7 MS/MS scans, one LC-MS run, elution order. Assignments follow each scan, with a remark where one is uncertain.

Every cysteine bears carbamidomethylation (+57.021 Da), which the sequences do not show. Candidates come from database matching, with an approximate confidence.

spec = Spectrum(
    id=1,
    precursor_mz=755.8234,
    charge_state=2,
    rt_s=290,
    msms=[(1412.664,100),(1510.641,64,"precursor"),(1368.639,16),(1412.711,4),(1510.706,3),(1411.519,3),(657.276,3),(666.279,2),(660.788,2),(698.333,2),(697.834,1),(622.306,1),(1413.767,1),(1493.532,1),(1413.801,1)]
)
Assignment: TSNERPGS(ph)GQGQGR [25%]; else TS(ph)NERPGSGQGQGR [20%]; else T(ph)SNERPGSGQGQGR [10%]
The fragments leave the site open.

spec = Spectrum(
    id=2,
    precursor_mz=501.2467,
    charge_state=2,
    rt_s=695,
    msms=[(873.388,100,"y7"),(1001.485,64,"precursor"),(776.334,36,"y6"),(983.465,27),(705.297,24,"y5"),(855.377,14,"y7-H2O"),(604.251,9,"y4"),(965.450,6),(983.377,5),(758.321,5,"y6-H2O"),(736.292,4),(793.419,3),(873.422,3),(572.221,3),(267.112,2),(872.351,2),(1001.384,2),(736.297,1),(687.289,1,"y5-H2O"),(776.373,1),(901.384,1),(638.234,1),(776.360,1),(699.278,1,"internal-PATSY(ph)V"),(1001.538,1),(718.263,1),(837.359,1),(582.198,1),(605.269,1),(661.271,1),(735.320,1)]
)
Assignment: KPATSY(ph)VR [99%]

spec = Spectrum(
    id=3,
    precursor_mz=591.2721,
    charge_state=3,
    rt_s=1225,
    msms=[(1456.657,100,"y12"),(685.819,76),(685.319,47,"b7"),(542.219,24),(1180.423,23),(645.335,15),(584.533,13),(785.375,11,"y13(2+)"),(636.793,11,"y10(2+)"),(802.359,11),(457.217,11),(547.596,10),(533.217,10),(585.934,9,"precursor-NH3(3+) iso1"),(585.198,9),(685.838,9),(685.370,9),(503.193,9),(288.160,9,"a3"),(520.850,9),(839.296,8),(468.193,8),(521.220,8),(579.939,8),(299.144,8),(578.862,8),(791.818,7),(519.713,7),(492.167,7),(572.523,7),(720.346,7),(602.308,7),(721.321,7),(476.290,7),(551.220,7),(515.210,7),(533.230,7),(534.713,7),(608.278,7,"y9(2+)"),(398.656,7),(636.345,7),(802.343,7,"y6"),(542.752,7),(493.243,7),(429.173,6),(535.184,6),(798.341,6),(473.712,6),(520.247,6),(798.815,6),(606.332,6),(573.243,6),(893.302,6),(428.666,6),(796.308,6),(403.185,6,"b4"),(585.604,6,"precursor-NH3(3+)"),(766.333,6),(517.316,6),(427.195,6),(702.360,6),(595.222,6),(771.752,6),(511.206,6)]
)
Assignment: DSLSPGQERPY(ph)STVR [70%]; else DSLS(ph)PGQERPYSTVR [15%]; else DSLSPGQERPYS(ph)TVR [10%]; else DSLSPGQERPYST(ph)VR [5%]
The fragments leave the site open.

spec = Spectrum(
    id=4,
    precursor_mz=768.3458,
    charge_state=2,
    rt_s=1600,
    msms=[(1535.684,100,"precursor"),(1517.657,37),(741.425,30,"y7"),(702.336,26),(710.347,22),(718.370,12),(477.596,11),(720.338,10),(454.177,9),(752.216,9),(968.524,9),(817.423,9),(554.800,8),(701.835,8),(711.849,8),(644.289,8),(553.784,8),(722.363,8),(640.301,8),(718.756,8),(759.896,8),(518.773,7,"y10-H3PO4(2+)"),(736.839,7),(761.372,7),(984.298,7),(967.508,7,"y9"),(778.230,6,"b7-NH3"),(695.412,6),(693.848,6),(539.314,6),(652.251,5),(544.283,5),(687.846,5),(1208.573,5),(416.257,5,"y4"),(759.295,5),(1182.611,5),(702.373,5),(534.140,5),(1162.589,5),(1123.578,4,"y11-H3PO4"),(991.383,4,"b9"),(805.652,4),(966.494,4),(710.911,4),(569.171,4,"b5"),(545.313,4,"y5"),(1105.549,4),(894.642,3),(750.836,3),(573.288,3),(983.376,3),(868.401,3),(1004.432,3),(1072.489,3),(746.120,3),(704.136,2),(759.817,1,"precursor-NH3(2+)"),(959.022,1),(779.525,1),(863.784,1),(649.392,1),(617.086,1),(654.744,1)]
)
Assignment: QEGSS(ph)PEPVEGLAR [85%]

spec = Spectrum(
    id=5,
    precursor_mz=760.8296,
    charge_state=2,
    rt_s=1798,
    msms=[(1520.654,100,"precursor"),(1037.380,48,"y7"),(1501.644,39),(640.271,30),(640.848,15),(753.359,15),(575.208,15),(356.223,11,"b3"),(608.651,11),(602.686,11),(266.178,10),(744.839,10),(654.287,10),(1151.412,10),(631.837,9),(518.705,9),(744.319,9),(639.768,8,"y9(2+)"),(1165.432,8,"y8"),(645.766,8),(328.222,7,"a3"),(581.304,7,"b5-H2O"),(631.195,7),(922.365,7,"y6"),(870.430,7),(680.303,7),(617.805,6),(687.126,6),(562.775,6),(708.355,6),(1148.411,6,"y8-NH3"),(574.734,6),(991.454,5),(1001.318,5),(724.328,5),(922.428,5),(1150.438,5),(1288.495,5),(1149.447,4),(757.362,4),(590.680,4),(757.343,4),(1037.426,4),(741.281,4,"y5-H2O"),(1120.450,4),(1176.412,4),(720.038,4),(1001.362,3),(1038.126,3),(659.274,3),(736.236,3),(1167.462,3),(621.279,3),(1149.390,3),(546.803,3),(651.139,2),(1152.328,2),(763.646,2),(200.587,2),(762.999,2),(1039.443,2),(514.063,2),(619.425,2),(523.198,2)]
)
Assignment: ELLQDYY(ph)MTHK [55%]; else ELLQDY(ph)YMTHK [35%]
The fragments leave the site open.

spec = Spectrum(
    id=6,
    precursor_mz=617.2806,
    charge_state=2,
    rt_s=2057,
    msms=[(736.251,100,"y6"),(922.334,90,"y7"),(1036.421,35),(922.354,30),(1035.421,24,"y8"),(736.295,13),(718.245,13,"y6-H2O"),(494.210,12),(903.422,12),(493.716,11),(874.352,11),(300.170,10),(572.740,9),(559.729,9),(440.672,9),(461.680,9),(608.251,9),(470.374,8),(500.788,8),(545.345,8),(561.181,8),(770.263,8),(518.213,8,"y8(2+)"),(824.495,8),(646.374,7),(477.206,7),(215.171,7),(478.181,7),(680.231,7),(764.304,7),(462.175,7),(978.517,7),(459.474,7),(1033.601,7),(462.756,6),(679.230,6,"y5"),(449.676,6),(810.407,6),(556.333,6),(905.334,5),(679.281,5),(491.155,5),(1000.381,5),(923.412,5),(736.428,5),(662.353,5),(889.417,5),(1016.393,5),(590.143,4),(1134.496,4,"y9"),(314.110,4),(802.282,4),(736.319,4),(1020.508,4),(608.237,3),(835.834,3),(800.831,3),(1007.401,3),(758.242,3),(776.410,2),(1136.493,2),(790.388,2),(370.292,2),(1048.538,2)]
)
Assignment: VVLWGSDY(ph)SK [98%]

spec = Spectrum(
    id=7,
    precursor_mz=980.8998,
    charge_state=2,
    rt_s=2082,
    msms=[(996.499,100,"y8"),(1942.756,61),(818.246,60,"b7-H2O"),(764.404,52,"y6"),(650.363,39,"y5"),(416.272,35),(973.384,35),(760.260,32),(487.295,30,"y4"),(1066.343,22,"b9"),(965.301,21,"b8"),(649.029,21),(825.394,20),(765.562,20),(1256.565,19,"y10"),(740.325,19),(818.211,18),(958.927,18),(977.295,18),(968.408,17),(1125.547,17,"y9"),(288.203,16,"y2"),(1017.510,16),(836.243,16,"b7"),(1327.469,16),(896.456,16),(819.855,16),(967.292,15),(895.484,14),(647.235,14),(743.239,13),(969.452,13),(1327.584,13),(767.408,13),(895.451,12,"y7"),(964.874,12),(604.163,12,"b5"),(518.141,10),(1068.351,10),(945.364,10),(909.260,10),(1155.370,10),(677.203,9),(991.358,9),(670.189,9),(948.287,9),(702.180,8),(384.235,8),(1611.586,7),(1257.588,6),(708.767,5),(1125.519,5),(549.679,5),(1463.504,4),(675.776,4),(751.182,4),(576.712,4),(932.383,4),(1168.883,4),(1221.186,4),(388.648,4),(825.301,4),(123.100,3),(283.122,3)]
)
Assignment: SAY(ph)DSTMETMNYAQIR [60%]; else SAYDS(ph)TMETMNYAQIR [20%]; else S(ph)AYDSTMETMNYAQIR [15%]
The fragments leave the site open.

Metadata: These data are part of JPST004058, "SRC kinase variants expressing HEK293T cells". Species of origin: Homo sapiens. The sample: strain: HEK293T; material: cell lysate; extract: TiO2 phosphopeptide enrichment. Peptides were produced with trypsin as the protease.